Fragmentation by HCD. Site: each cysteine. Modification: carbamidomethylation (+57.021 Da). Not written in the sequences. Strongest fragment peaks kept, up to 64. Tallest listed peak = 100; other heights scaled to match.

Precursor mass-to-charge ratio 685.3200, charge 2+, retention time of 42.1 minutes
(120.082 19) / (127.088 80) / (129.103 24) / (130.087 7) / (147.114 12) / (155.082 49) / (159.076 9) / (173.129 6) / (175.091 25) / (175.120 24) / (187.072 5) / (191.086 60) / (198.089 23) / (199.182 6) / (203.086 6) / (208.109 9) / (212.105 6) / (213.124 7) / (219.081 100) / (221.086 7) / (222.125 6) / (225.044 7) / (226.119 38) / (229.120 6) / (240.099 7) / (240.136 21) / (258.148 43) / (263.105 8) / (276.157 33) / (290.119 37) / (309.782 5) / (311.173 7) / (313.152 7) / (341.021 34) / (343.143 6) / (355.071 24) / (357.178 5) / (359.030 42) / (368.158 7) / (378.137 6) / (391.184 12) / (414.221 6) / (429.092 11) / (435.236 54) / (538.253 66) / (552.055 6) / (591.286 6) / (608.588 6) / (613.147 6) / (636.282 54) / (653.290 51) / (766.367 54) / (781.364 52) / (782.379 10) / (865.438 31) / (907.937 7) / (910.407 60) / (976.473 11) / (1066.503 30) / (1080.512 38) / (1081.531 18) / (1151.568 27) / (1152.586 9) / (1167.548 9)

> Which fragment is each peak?
147.11,y1 +K
276.16,y2 +E
391.18,y3 +D
538.25,y4 +F
653.29,y5 +D
766.37,y6 +L
865.44,y7 +V
1151.57,y10 +ASQ
219.08,b2 +M[+15.9949]A
290.12,b3 +A
129.10,y1-H2O
130.09,y1-NH3
258.15,y2-H2O
976.47,y8-NH3
155.08,b2-CH4SO
226.12,b3-CH4SO
313.15,b4-CH4SO
191.09,a2
159.08,int. AS
229.12,int. LD
263.11,int. DF
120.08,imm. F

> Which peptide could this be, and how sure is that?
M[+15.9949]AASQVLDFDEK
Chance of being right: 99%

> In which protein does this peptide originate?
Growth/differentiation factor 10 (GDF10, P55107), residues 349 to 360.